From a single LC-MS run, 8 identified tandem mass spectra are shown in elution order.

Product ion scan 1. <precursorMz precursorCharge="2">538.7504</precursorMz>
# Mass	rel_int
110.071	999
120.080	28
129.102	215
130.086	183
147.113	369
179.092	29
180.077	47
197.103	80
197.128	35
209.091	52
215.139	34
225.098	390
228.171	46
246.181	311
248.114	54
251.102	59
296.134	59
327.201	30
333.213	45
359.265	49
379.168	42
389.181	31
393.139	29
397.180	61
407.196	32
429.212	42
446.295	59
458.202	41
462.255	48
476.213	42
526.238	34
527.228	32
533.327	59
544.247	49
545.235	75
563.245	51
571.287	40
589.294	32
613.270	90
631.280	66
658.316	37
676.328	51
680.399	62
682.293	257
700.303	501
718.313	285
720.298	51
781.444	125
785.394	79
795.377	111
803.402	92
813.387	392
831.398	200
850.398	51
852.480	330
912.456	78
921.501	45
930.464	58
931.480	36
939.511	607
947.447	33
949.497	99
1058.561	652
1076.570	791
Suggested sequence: EPDC[+57.0215]LESVK [90%]
Annotation:
y1	147.113
y2	246.181
y1-H2O	129.102
y1-NH3	130.086
b2-H2O	209.091
y7	850.398
y4	462.255
y2-H2O	228.171
y3	333.213
y8	947.447

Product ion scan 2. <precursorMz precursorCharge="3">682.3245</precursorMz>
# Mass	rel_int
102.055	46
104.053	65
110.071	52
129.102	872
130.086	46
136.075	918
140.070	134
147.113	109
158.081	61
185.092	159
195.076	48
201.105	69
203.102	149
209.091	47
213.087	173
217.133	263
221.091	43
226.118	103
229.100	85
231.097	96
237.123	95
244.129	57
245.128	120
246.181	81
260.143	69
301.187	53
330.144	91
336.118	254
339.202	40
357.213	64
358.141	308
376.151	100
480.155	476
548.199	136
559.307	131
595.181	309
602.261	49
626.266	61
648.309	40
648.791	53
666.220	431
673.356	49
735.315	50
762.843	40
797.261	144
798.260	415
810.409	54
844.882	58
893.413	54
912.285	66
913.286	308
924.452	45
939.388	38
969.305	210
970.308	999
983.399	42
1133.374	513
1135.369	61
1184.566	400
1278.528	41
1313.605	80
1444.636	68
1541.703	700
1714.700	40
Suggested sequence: MKPFPMEPYNHNPSEVK [99%]
Annotation:
imm(Y)	136.075
y1-H2O	129.102
y13	1541.703
y10	1184.566
internal PME	358.141
y5	559.307
y1	147.113
y2	246.181
y11	1313.605
b2	260.143
imm(M)	104.053
y3-H2O	357.213
internal PYNHN	626.266
y14(2+)	844.882
y7	810.409
y15(2+)	893.413
y11-NH3(2+)	648.791
imm(H)	110.071
b12-NH3(2+)	735.315
y6	673.356
internal PFPME	602.261
y1-NH3	130.086
imm(E)	102.055
y8	924.452
y13-NH3(2+)	762.843
y11-H2O(2+)	648.309

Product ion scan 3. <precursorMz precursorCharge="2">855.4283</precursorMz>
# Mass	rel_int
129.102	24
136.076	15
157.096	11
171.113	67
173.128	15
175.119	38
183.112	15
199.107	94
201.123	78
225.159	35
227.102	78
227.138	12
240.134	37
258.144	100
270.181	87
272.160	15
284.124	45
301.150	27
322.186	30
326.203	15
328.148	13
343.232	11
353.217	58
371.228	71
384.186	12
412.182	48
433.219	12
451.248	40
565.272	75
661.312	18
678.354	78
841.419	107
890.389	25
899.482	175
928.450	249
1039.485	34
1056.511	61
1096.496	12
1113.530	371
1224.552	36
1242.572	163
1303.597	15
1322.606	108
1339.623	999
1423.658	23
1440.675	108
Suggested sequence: LGVTPEGQSYLDQFR [99%]
Annotation:
y11	1339.623
y9	1113.530
y7	928.450
y10	1242.572
y12	1440.675
y11-NH3	1322.606
y6	841.419
internal GVT	258.144
internal TP	199.107
b3	270.181
y5	678.354
internal VT	201.123
internal PE	227.102
y4	565.272
b4	371.228
b2	171.113
y8	1056.511
b4-H2O	353.217
internal PEGQ	412.182
internal PEG	284.124
y1	175.119
internal GVT-H2O	240.134
y10-H2O	1224.552
y8-NH3	1039.485
y2	322.186
internal GV-CO	129.102
y12-NH3	1423.658
y11-H2O(2+)	661.312
internal VT-CO	173.128
internal VT-H2O	183.112
imm(Y)	136.076
internal TPE	328.148
y3-NH3	433.219
y9-NH3	1096.496
a4	343.232
internal GV	157.096

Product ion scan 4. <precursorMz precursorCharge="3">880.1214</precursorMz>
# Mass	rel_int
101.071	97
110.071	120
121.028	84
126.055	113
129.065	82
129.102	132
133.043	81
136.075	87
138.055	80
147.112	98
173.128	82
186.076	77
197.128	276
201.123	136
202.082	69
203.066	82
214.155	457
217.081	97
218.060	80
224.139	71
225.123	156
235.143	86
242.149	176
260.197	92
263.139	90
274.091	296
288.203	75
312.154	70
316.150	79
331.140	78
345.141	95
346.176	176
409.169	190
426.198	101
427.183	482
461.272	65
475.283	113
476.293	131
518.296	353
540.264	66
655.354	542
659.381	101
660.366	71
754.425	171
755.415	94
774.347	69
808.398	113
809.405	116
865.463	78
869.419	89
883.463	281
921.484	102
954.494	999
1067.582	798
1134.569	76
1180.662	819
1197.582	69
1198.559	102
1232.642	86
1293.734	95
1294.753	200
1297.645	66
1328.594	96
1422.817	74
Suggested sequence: QLSDLC[+57.0215]GLNSEQILLAEVHGSNIK [99%]
Annotation:
y9	954.494
y11	1180.662
y10	1067.582
y6	655.354
b4-NH3	427.183
a2	214.155
y5	518.296
y8	883.463
b2	242.149
y7	754.425
b2-NH3	225.123
internal LS	201.123
y1-H2O	129.102
imm(H)	110.071
b4-H2O	426.198
y1	147.112
a1	101.071
internal SE	217.081
b12-NH3	1328.594
y12	1293.734
internal SEQ	345.141
y2	260.197
b8-H2O	869.419
internal SD	203.066
internal LS-CO	173.128
imm(C(cam))	133.043
internal C[+57.0215]G	218.060
internal LSD	316.150
internal LC[+57.0215]G	331.140
y8-H2O	865.463
b2-H2O	224.139
b3-NH3	312.154
internal NS	202.082
b7	774.347
b5-NH3	540.264
y4	461.272

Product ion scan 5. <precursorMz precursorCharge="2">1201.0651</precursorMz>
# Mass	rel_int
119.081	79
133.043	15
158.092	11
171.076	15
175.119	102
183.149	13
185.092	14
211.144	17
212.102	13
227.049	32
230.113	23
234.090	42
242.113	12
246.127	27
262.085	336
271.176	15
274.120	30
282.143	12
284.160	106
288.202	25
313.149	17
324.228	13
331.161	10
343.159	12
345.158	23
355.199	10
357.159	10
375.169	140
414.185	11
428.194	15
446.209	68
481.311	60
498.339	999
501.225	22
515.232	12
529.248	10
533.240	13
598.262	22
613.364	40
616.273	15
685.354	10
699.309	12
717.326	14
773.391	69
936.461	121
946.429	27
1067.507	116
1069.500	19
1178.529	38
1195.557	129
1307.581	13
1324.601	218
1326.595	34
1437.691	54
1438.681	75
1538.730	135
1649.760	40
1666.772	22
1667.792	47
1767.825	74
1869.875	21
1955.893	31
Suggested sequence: TC[+57.0215]IASTTQTIEQMYC[+57.0215]DPLLR [99%]
Annotation:
y4	498.339
b2	262.085
y10	1324.601
b3	375.169
y12	1538.730
y9	1195.557
y7	936.461
y8	1067.507
y1	175.119
y14	1767.825
y6	773.391
b4	446.209
y4-NH3	481.311
y11	1437.691
a2	234.090
y5	613.364
y13-NH3	1649.760
y9-NH3	1178.529
y16	1955.893
internal C[+57.0215]I	274.120
b9-H2O	946.429
internal C[+57.0215]I-CO	246.127
y2	288.202
internal C[+57.0215]IA	345.158
internal TQ	230.113
y13	1666.772
internal PL	211.144
internal TTQ-H2O	313.149
b6-H2O	616.273
b4-H2O	428.194
imm(C(cam))	133.043
y2-NH3	271.176
b7-H2O	717.326
b5	533.240
internal PLL	324.228
internal TQ-H2O	212.102
y10-NH3	1307.581
internal PL-CO	183.149
b5-H2O	515.232
y1-NH3	158.092
internal TTQ	331.161
b3-H2O	357.159

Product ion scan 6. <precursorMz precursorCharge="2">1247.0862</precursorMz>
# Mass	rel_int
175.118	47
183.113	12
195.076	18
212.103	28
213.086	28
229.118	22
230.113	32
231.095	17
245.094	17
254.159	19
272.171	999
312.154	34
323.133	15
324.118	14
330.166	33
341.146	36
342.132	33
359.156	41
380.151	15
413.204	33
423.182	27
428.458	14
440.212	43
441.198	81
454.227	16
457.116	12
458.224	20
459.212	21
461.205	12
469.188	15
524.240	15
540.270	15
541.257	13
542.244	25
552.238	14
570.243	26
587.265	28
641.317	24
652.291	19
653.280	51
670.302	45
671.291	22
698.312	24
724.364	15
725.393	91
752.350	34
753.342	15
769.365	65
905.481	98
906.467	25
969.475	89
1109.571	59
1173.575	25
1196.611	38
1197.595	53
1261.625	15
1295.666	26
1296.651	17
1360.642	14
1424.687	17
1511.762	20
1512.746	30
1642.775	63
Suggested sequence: QTEVETVMSEVSGFPM[+15.9949]PQLDPR [90%]
Annotation:
y2	272.171
y8-CH4SO	905.481
y6	725.393
y8	969.475
b4-NH3	441.198
b7-H2O	769.365
y10-CH4SO	1109.571
y1	175.118
b6-H2O	670.302
b4-H2O	440.212
b3	359.156
y11-CH4SO	1196.611
b3-H2O	341.146
internal TEV-H2O	312.154
b3-NH3	342.132
internal TEV	330.166
b2	230.113
b2-NH3	213.086
b2-H2O	212.103
b5	587.265
b5-NH3	570.243
y12-CH4SO	1295.666
y10	1173.575
internal PM[+15.9949]PQLD	698.312
internal EV	229.118
b6-NH3	671.291
b4	458.224
y2-H2O	254.159
internal TE	231.095
internal PM[+15.9949]	245.094
internal PQLD	454.227
internal ETVM	461.205

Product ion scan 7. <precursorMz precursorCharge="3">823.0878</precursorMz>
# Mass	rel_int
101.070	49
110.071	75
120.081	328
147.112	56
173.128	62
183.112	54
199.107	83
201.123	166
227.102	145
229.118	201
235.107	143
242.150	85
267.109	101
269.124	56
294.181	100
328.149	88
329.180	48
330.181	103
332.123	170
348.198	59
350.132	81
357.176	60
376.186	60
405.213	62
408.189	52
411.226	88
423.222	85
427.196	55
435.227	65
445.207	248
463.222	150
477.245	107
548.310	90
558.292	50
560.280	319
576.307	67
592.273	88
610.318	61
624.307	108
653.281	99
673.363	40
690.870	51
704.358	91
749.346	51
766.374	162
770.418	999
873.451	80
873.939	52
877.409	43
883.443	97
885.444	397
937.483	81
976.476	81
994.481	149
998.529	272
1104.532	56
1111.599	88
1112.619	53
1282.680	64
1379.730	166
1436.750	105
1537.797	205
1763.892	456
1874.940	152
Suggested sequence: LDFSLQPETGPGNLIDPIHEFK [99%]
Annotation:
y6	770.418
y16	1763.892
y7	885.444
imm(F)	120.081
y4	560.280
y8	998.529
b4-H2O	445.207
y14	1537.797
b2	229.118
internal DFS-H2O	332.123
y12	1379.730
a2	201.123
y17-NH3	1874.940
b4	463.222
internal PE	227.102
internal FS	235.107
internal PIHE	477.245
y13	1436.750
internal HE	267.109
y2	294.181
b6	704.358
a5	548.310
internal PET	328.149
y3	423.222
internal LQ	242.150
internal PE-CO	199.107
internal DFS	350.132
y16-H2O(2+)	873.451
imm(H)	110.071
b5	576.307
y11	1282.680
y3-H2O	405.213
internal PGNLID	610.318
b3	376.186
internal PGN	269.124
y1	147.112
y16-NH3(2+)	873.939
b5-H2O	558.292
imm(Q)	101.070
internal SLQ	329.180
y5	673.363

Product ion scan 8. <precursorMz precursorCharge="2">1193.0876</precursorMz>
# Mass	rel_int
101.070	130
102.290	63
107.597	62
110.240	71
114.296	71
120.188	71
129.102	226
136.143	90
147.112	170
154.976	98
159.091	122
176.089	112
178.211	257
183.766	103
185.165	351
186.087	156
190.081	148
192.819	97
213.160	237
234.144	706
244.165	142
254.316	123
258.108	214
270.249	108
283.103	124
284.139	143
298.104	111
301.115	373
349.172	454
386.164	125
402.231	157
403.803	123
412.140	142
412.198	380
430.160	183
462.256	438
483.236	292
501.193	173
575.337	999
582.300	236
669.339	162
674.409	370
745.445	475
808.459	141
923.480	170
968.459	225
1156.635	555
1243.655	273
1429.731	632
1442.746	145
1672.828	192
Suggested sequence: IVDGQEAGWGESPWQAVLLDSK [99%]
Annotation:
y5	575.337
y2	234.144
y13	1429.731
y10	1156.635
y7	745.445
y3	349.172
y4	462.256
internal PWQ	412.198
internal DGQ	301.115
y6	674.409
a2	185.165
internal PWQA	483.236
b2	213.160
internal PWQAV	582.300
y1-H2O	129.102
internal QE	258.108
y15	1672.828
internal DGQE	430.160
y1	147.112
internal GQ	186.087
internal PW	284.139
imm(Q)	101.070
internal GQEA	386.164
imm(W)	159.091

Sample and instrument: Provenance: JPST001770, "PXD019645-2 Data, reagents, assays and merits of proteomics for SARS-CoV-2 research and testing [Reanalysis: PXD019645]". Proteolysis: trypsin. Acquisition instrument: Orbitrap Fusion Lumos.